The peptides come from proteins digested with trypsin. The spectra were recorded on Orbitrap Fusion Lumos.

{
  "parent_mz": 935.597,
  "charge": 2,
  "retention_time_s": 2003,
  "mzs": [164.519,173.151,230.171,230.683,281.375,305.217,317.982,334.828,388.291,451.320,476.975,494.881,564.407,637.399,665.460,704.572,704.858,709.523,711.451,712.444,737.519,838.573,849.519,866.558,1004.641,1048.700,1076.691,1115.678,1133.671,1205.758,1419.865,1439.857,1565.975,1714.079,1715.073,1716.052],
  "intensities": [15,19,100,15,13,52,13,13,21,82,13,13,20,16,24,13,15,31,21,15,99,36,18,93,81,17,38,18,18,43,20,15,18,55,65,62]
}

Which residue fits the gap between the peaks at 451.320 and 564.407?
Between the peaks lies a gap of 113.087, matching leucine or isoleucine (L/I), for which the residue mass is 113.084.

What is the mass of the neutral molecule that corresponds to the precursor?
Multiplying (m/z − 1.00728) by 2 gives a neutral mass of 1869.179 Da.

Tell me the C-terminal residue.
Lysine (K)

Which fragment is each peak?
* 451.320 = y1 +K[TMTpro]
* 564.407 = y2 +L
* 665.460 = y3 +T
* 1004.641 = y6 +PLE
* 1133.671 = y7 +E
* 737.519 = b1 +[TMTpro]-K[TMTpro]
* 866.558 = b2 +E
* 1076.691 = b4 +PL
* 1205.758 = b5 +E
* 1419.865 = b7 +TL
* 1115.678 = y7-18
* 849.519 = b2-17
* 709.523 = a1
* 838.573 = a2
* 1048.700 = a4
* 305.217 = whole tag

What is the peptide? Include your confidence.
[TMTpro]-K[TMTpro]EPLETLK[TMTpro]
Posterior probability: 99%

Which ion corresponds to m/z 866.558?
The signal at m/z 866.558 corresponds to b2, namely the first 2 residues (KE), charge 1+.

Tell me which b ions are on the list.
b1, b2, b4, b5 and b7.

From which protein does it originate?
Mitochondrial amidoxime-reducing component 1 (Mtarc1, Q9CW42), residues 291 to 298; it is shared, with other genes numbering 1.